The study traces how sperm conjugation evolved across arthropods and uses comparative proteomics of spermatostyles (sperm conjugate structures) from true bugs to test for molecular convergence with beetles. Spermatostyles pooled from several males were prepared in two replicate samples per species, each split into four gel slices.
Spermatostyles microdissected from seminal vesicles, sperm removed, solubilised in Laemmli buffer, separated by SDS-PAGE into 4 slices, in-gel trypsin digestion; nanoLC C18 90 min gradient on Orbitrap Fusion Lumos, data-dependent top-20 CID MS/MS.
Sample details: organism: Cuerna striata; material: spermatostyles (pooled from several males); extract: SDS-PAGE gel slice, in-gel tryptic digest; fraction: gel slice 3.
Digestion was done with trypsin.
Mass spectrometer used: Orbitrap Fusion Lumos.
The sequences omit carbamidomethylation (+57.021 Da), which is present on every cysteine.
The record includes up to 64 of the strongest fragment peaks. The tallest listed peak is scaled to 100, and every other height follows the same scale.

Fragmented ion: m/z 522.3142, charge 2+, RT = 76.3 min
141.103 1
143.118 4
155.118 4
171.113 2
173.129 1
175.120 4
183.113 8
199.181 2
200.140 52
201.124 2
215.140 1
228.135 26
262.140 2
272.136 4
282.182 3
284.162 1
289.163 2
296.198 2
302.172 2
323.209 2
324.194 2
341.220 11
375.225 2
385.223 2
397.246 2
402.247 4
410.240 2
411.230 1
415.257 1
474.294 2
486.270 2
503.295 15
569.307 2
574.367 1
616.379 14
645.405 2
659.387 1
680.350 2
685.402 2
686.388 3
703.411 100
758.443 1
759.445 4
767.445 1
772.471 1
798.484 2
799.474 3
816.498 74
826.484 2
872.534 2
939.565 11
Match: NLISITLNR (99%)
Modifications: none; Molecular formula: C45H82N14O14; Calculated monoisotopic mass: 1042.6135 Da; Precursor error: +0.3 ppm
Annotation: 173.129 = IS-CO internal, 175.120 = y1, 183.113 = IS-H2O internal, 200.140 = a2, 201.124 = IS internal, 215.140 = IT internal, 228.135 = b2, 272.136 = y2-NH3, 284.162 = SIT-H2O internal, 289.163 = y2, 302.172 = SIT internal, 323.209 = b3-H2O, 324.194 = b3-NH3, 341.220 = b3, 385.223 = y3-NH3, 402.247 = y3, 410.240 = b4-H2O, 415.257 = ISIT internal, 486.270 = y4-NH3, 503.295 = y4, 616.379 = y5, 685.402 = y6-H2O, 686.388 = y6-NH3, 703.411 = y6, 798.484 = y7-H2O, 799.474 = y7-NH3, 816.498 = y7